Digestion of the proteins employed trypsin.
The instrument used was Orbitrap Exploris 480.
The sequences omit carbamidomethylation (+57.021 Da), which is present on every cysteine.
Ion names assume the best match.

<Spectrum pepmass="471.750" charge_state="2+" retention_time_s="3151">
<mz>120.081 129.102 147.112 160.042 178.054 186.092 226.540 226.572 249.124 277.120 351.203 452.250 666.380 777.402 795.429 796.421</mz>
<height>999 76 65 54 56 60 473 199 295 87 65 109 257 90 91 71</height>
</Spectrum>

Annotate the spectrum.
y1 at 147.112 | y3 at 351.203 | y4 at 452.250 | y6 at 666.380 | y7 at 795.429 | b2 at 277.120 | y1-H2O at 129.102 | y7-H2O at 777.402 | a2 at 249.124 | imm(F) at 120.081

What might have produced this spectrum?
FETLTGFK
Certainty: very high

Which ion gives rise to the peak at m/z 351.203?
mz=351.203; ion=y3; description=the last 3 residues (GFK), charge 1+

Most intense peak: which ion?
The peak at m/z 120.081 comes from imm(F), that is, the immonium ion of phenylalanine.

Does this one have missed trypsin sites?
None were missed.

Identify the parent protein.
Phosphoglucomutase (SAMN02745226_01092, A0A1M7SMK2), residues 372 to 379.